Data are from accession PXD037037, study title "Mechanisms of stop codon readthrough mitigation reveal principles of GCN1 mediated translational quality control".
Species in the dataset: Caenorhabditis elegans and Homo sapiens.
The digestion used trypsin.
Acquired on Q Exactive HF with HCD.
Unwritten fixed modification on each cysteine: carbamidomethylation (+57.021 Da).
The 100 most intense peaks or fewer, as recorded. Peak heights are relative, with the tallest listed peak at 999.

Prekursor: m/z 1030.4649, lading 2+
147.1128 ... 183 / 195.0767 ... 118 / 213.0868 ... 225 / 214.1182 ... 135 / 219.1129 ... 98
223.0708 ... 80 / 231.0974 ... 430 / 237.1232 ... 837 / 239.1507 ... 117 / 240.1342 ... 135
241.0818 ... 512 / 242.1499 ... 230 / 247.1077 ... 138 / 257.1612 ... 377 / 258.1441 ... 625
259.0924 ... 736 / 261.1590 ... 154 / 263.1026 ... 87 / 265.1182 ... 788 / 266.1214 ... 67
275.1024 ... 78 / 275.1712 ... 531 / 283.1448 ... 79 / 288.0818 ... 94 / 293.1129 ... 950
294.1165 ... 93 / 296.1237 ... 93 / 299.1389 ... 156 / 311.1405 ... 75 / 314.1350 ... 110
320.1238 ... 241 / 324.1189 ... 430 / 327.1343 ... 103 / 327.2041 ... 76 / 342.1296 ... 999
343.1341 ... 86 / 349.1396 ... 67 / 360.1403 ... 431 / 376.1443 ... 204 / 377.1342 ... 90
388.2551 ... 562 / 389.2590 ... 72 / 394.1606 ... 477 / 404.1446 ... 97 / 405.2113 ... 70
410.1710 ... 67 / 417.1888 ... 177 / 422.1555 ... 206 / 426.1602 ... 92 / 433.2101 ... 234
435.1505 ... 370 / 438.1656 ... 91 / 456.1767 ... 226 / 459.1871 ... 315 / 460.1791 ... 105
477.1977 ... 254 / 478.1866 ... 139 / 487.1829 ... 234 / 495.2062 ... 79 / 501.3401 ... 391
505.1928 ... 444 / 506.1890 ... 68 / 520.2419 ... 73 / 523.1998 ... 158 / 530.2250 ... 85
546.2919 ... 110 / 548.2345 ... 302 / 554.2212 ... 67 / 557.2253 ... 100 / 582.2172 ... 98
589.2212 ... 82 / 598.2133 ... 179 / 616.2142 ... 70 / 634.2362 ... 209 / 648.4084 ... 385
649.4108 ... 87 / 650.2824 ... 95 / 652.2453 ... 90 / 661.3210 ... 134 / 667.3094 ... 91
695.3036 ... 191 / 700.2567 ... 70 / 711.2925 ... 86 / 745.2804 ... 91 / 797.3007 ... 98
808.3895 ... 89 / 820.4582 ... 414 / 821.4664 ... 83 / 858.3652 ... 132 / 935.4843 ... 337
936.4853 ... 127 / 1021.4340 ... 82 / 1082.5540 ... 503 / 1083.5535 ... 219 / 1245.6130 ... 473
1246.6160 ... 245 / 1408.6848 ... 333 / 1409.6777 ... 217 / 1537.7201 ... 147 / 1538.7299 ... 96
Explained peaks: y(1) 147.1128 | a(2) 231.0974 | internal TY-CO 237.1232 | b(2)-H2O 241.0818 | internal IQ 242.1499 | internal TY-H2O 247.1077 | y(2)-H2O 257.1612 | y(2)-NH3 258.1441 | b(2) 259.0924 | internal FL 261.1590 | internal FD 263.1026 | internal TY 265.1182 | internal TY iso1 266.1214 | internal YE-H2O 275.1024 | y(2) 275.1712 | internal YF-CO 283.1448 | internal DGD 288.0818 | internal YE 293.1129 | internal YE iso1 294.1165 | internal YY-CO 299.1389 | internal YF 311.1405 | internal FDG 320.1238 | internal YY 327.1343 | b(3)-H2O 342.1296 | b(3)-H2O iso1 343.1341 | b(3) 360.1403 | y(3) 388.2551 | y(3) iso1 389.2590 | internal ETY 394.1606 | internal GDFL 433.2101 | internal FDGD 435.1505 | internal YEY-H2O 438.1656 | internal YEY 456.1767 | a(4) 495.2062 | y(4) 501.3401 | b(4)-H2O 505.1928 | b(4) 523.1998 | internal TYEY 557.2253 | b(5)-H2O 634.2362 | y(5) 648.4084 | y(5) iso1 649.4108 | b(5) 652.2453 | b(6)-H2O 797.3007 | y(7) 820.4582 | y(7) iso1 821.4664 | y(8) 935.4843 | y(8) iso1 936.4853 | y(9) 1082.5540 | y(9) iso1 1083.5535 | y(10) 1245.6130 | y(10) iso1 1246.6160 | y(11) 1408.6848 | y(11) iso1 1409.6777 | y(12) 1537.7201 | y(12) iso1 1538.7299
Potential peptides:
1. EETYEYYFDGDFLIQK (almost certain)
Mods: none
Calculated monoisotopic mass: 2058.9099 Da
Matched intensity: 73%
Backbone bonds with an ion: 13 of 15
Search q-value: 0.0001
Organism: Caenorhabditis elegans
Measured neutral mass: 2058.915 Da
Residues whose order the peaks leave open: G10-D11